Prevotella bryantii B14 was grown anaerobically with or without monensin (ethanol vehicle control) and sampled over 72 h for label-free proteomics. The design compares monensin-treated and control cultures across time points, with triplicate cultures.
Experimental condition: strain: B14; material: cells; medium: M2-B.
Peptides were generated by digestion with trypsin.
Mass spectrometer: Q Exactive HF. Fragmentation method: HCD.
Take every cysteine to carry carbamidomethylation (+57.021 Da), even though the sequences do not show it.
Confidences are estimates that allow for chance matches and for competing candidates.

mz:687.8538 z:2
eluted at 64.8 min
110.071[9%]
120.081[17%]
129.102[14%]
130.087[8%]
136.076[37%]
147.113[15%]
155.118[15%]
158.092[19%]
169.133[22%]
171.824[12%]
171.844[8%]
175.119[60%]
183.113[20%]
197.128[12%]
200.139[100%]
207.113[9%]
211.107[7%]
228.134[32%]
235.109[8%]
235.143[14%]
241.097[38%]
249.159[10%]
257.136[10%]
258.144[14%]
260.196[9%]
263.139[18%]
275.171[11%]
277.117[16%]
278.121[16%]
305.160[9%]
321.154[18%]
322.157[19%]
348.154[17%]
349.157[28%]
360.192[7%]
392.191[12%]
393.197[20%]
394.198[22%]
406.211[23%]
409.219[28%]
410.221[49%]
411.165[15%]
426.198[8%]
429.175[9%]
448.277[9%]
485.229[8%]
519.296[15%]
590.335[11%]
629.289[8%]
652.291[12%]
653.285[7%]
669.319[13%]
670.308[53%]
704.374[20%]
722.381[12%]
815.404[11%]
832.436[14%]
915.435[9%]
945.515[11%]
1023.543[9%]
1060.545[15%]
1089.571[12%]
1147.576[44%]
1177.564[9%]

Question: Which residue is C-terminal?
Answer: Lysine, symbol K.

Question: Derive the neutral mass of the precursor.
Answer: It is 1373.693 Da, since (m/z − 1.00728) × 2 gives that value.

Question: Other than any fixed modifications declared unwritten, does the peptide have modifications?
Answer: No modifications to list.

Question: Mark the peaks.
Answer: a2 = 200.139 | y10 = 1147.576 | b2 = 228.134 | y3 = 406.211 | y6 = 704.374 | y9 = 1060.545 | y1 = 147.113 | y4 = 519.296 | y2-NH3 = 258.144 | y7 = 832.436 | y1-H2O = 129.102 | y8 = 945.515 | y5 = 590.335 | y7-NH3 = 815.404 | y2 = 275.171 | y1-NH3 = 130.087 | b2-NH3 = 211.107

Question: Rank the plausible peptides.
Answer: NLSDLQNALMQK, 99%

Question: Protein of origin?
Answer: Xylan 1,4-beta-xylosidase (PBR_1276, D8DTM5), residues 391 to 402.

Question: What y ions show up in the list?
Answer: y1, y2, y3, y4, y5, y6, y7, y8, y9 and y10.

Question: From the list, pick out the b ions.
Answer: b2.

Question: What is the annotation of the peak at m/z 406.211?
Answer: The peak at m/z 406.211 comes from y3, that is, the last 3 residues (MQK), charge 1+.